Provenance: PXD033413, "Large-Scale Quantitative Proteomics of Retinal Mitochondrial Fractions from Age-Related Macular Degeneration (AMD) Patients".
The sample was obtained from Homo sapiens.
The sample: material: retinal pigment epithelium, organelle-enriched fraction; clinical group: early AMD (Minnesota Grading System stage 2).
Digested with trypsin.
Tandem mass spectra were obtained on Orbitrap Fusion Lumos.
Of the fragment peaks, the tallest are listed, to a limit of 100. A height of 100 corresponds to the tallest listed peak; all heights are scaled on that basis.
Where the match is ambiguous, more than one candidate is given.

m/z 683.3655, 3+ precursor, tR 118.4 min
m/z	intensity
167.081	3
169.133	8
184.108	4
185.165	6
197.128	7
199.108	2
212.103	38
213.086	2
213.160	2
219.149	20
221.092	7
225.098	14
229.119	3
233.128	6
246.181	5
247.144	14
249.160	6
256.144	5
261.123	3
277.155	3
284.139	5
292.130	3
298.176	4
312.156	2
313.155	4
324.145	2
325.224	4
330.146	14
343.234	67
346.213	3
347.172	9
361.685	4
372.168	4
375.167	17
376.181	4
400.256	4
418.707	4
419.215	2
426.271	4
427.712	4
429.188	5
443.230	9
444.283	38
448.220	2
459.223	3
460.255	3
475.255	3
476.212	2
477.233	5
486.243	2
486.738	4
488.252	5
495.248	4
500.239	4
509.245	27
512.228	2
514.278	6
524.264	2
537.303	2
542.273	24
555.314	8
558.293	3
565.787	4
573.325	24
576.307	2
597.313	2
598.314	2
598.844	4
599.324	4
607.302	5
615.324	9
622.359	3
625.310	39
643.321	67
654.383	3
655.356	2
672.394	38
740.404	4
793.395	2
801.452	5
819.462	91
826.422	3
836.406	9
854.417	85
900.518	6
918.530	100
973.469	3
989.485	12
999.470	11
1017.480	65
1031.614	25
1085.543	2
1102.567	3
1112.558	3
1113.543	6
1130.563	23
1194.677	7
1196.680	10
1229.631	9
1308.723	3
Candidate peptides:
- HSFGLTPNYIVFVETPVK	99%
Molecular formula: C98H146N22O26
Calculated mass: 2047.0779 Da
Intensity explained: 87%
Bond coverage: 15 of 17
Source protein: Retinoid isomerohydrolase (RPE65, Q16518)
Measured neutral mass: 2047.075 Da
Specificity: one end was not made by the enzyme
Order not fixed by the main ion series: H1-S2, V17-K18
Identified fragments:
internal PV-CO 169.133
internal PN-CO 184.108
internal IV-CO 185.165
internal PV 197.128
internal TP 199.108
internal PN 212.103
internal IV 213.160
internal VF-CO 219.149
b2 225.098
internal VE 229.119
y2 246.181
internal VF 247.144
internal YI-CO 249.160
internal YI 277.155
internal SFG 292.130
internal TPV 298.176
b6-H2O^2+ 313.155
y3-H2O 325.224
y3 343.234
internal VFV 346.213
b7-H2O^2+ 361.685
b3 372.168
internal PNY 375.167
b8-H2O^2+ 418.707
y4-H2O 426.271
b8^2+ 427.712
b4 429.188
y4 444.283
internal VFVE 475.255
internal TPNY 476.212
internal FVET 477.233
internal PNYI 488.252
b9-H2O^2+ 500.239
b9^2+ 509.245
a5 514.278
b5-H2O 524.264
b5 542.273
y5-H2O 555.314
b10^2+ 565.787
y5 573.325
b11^2+ 615.324
b6-H2O 625.310
b6 643.321
y6-H2O 654.383
y6 672.394
y7-H2O 801.452
y7 819.462
a8 826.422
b8-H2O 836.406
b8 854.417
y8-H2O 900.518
y8 918.530
a9 989.485
b9-H2O 999.470
b9 1017.480
y9 1031.614
a10 1102.567
b10-H2O 1112.558
b10-NH3 1113.543
b10 1130.563
y10 1194.677
b11 1229.631
y11 1308.723